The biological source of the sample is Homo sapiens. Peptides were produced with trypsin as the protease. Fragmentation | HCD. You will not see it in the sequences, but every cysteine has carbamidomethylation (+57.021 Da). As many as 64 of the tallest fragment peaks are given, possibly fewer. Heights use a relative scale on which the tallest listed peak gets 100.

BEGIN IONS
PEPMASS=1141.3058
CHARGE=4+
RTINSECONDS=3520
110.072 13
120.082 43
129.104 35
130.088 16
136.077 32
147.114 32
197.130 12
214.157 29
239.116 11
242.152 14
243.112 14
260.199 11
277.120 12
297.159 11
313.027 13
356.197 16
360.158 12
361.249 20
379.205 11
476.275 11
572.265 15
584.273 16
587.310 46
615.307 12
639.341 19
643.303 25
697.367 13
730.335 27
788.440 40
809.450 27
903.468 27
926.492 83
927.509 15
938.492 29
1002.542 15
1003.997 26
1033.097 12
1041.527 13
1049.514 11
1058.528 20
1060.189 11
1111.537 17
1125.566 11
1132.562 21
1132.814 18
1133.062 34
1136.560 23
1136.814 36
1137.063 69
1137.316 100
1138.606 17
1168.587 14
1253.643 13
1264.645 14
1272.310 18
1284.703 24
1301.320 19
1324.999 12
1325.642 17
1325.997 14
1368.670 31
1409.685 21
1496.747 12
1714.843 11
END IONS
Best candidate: WFTHASPTLFN[+0.9840]AGTNRPQLSSCFLLSMKDDSIEGIYDTLK, 0.25 / WFTHASPTLFNAGTN[+0.9840]RPQLSSCFLLSMKDDSIEGIYDTLK, 0.25 / WFTHASPTLFNAGTNRPQLSSCFLLSMKDDSIEGIYDTLK selected as M+1, 0.20 / WFTHASPTLFNAGTNRPQ[+0.9840]LSSCFLLSMKDDSIEGIYDTLK, 0.15
Protein match: Ribonucleoside-diphosphate reductase large subunit (RRM1, P23921)
Residues: 197-236
Species: Homo sapiens
Observed mass: 4561.194 Da
Peak labels under the best match:
110.072 → imm. H
120.082 → imm. F
129.104 → y1-H2O
130.088 → y1-NH3
136.077 → imm. Y
147.114 → y1
260.199 → y2
361.249 → y3
476.275 → y4
572.265 → b4
615.307 → a5
639.341 → y5
643.303 → b5
730.335 → b6
809.450 → y7
938.492 → y8
1041.527 → b9
1125.566 → y30 3+
1136.814 → precursor-H2O 4+
1137.063 → precursor-NH3 4+
1137.316 → precursor-NH3 4+ isotope
1138.606 → y10
1253.643 → y11
1368.670 → y12
1496.747 → y13
1714.843 → y15